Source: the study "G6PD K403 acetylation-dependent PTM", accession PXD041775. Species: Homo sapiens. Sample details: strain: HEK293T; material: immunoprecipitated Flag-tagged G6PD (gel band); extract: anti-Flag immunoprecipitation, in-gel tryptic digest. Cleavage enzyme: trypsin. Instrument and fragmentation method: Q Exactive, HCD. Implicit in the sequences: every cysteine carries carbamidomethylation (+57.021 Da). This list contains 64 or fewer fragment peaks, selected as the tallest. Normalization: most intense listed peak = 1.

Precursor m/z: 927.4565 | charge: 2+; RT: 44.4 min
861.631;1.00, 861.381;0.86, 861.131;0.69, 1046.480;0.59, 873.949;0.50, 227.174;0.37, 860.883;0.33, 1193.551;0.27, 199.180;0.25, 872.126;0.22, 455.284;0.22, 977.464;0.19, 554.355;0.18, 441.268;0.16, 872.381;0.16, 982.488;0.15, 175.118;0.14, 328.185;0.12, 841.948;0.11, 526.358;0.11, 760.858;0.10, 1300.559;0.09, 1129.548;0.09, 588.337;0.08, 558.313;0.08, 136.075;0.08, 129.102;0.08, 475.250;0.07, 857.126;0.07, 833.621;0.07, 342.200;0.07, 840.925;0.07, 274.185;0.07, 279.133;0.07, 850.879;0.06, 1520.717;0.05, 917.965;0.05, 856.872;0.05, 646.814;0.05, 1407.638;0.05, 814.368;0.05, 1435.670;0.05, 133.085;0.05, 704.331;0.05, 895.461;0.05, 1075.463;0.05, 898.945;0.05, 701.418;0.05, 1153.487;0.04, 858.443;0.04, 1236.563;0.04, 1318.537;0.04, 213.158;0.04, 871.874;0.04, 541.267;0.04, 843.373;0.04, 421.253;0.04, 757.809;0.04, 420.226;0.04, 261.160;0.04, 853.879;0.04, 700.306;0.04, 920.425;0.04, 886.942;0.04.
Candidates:
  LILDVFCGSQM[Dioxidation]HFVR (prob. 0.90)
Elemental formula: C82H128N22O23S2
Calculated mass: 1852.8964 Da
Error: +1.1 ppm
Explained intensity: 19%
Bond coverage: 8 of 14
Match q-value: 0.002
From protein: Glucose-6-phosphate 1-dehydrogenase (G6PD, P11413)
Location: 440-454
Protein's organism: Homo sapiens
Order not shown by the fragments: L3-D4, C7-M11
Peak labels: 175.118 (y1), 274.185 (y2), 421.253 (y3), 558.313 (y4), 1153.487 (y9), 1300.559 (y10), 700.306 (y11++), 814.368 (y13++), 227.174 (b2), 455.284 (b4), 554.355 (b5), 701.418 (b6), 199.180 (a2), 526.358 (a5)